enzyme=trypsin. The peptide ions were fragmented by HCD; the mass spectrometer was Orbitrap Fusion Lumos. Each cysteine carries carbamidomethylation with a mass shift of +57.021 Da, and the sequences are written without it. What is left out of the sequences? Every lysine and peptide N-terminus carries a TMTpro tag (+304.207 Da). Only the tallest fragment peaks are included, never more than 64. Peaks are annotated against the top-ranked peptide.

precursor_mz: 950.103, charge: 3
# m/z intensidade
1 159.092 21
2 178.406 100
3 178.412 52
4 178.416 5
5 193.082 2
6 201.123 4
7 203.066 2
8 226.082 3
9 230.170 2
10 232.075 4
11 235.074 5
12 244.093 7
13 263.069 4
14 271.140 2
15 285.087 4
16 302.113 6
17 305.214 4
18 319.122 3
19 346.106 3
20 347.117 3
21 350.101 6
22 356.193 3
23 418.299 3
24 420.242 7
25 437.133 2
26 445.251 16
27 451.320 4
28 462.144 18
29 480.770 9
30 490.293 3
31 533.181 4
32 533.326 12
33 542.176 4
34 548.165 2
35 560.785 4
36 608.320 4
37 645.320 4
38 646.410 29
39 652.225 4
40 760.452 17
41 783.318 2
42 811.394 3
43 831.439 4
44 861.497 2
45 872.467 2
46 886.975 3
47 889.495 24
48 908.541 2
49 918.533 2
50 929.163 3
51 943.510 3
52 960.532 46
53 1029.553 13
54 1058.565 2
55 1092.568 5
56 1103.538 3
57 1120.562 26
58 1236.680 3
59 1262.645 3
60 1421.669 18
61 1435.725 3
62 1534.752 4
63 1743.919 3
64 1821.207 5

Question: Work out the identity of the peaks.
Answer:
159.09,W immonium
193.08,y2+
271.14,internal GVN
305.21,tag ion
319.12,internal SSSG
350.10,internal SM[Oxidation]D
356.19,internal NLQ
420.24,b1+
437.13,y4-H2O+
462.14,internal CWD
533.18,internal ACWD
533.33,b2+
542.18,y5+
646.41,b3+
652.23,y6-H2O+
760.45,b4+
783.32,y7+
861.50,a5+
872.47,b5-NH3+
889.50,b5+
943.51,b6-NH3+
960.53,b6+
1092.57,a7+
1103.54,b7-NH3+
1120.56,b7+
1421.67,b9+
1534.75,b10+

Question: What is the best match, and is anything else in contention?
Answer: DLINEACWDISSSGVNLQSM[Oxidation]DSS - 0.99

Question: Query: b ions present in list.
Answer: b1, b2, b3, b4, b5, b6, b7, b9 and b10.

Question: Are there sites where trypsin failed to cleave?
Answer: No missed sites.

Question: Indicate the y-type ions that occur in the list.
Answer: y2, y5 and y7.